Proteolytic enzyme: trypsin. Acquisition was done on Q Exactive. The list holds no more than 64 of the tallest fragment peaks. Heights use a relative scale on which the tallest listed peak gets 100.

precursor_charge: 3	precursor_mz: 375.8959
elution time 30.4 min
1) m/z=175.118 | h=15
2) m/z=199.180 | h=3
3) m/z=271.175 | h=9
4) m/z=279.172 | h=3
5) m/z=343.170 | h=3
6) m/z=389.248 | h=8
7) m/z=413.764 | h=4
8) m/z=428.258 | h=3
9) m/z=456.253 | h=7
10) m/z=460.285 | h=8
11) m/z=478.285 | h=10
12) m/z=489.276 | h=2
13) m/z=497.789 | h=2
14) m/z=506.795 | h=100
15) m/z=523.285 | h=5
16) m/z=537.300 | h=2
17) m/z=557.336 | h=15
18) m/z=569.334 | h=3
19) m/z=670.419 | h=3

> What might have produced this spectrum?
LGERLPATLR - 99%

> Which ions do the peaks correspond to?
175.118 = y1+; 271.175 = y2-NH3+; 279.172 = y5++; 343.170 = int GER; 389.248 = y3+; 413.764 = y7++; 428.258 = a4+; 456.253 = b4+; 460.285 = y4+; 478.285 = y8++; 497.789 = y9-H2O++; 506.795 = y9++; 557.336 = y5+; 569.334 = b5+; 670.419 = y6+

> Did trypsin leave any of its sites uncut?
n = 1; after R4.

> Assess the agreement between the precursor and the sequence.
The expected m/z is 375.8961, making the error -0.6 ppm.